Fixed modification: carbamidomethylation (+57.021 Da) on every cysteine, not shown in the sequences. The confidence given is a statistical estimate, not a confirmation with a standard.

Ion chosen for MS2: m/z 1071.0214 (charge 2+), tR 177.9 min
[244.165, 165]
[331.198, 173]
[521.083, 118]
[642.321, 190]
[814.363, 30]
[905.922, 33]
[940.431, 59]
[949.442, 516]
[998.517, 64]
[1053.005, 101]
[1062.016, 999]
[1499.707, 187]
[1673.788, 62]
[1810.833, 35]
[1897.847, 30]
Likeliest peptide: ELLEELRDSLEGDSSHSPK
Conf.: 0.90
Error: -0.1 ppm | Protein match: Chaperone protein DnaJ (dnaJ, Q88DU3) | Residues whose order the peaks leave open: E1-D8, S9-E11, G12-D13, P18-K19
Ion assignments: y2 = 244.17, y3 = 331.20, y6 = 642.32, y8 = 814.36, b8 = 998.52, b13 = 1499.71, b15 = 1673.79, b16 = 1810.83, b16 2+ = 905.92, b17 = 1897.85, b17 2+ = 949.44, b17-H2O 2+ = 940.43, precursor-H2O 2+ = 1062.02

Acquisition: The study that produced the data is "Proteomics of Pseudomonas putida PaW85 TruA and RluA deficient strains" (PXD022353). This sample is of Pseudomonas putida KT2440 origin. Recorded for this sample: strain: PaW85 (KT2440 isogenic); material: whole cells; genotype: rluA deletion; medium: M9 glucose + casamino acids; time: mid-log phase. Digest: trypsin. Analysis was carried out on LTQ Orbitrap XL.